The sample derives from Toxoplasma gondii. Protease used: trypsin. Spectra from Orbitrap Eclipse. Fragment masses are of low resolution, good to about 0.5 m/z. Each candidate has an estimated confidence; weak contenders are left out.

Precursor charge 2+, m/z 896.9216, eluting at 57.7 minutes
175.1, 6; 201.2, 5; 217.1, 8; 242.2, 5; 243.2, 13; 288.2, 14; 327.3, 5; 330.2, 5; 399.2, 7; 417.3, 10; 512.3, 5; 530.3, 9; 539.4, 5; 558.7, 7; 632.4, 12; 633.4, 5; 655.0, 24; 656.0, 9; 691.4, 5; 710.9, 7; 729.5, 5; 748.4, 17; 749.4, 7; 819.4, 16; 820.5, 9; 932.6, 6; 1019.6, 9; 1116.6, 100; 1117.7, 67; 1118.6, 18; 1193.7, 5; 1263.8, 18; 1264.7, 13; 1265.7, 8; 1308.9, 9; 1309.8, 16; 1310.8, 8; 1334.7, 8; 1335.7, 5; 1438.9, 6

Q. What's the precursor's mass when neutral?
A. 1791.829 Da, obtained as 2 × (m/z − 1.00728).

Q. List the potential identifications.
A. {"LESEAFPSLAGGGSEEGR": 0.99}

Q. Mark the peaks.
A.
mz,ion
175.1,y1
243.2,b2
330.2,b3
512.3,b5-18
530.3,b5
558.7,y12(2+)
632.4,y13(2+)
691.4,y7
748.4,y8
749.4,y8 isotope
819.4,y9
820.5,y9 isotope
932.6,y10
1019.6,y11
1116.6,y12
1117.7,y12 isotope
1263.8,y13
1264.7,y13 isotope
1334.7,y14
1335.7,y14 isotope